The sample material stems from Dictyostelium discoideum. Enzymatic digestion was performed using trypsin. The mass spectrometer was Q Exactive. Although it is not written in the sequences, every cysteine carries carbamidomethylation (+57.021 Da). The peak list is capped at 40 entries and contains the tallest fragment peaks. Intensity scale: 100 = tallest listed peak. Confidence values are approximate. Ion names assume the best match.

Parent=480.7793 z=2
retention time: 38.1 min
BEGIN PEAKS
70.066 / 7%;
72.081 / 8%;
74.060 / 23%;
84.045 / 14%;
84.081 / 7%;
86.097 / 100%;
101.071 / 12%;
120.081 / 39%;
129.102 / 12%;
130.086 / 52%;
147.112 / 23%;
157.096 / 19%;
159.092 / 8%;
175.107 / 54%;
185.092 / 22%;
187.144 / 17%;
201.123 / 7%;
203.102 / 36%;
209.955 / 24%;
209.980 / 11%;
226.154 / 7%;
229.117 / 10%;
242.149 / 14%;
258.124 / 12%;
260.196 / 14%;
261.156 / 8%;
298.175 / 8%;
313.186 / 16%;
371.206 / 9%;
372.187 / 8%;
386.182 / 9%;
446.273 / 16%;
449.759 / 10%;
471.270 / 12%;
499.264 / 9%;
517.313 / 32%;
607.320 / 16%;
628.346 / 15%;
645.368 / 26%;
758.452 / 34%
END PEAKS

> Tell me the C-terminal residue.
Lysine, symbol K.

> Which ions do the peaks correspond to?
y1 at 147.112, y2 at 260.196, y3 at 446.273, y4 at 517.313, y5 at 645.368, y6 at 758.452, b2 at 203.102, y1-H2O at 129.102, y1-NH3 at 130.086, y5-NH3 at 628.346, b2-H2O at 185.092, b3-H2O at 298.175, a1 at 74.060, a2 at 175.107, internal LQ at 242.149, internal AW at 258.124, internal LQA at 313.186, internal AWI at 371.206, internal QAW at 386.182, internal LQAW at 499.264, imm. Q-NH3 at 84.045, imm. K-NH3 at 84.081, imm. L/I at 86.097, imm. Q at 101.071, imm. W at 159.092

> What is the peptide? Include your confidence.
  TTLQAWIK | confident, 99%

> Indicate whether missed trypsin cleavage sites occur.
No missed cleavages.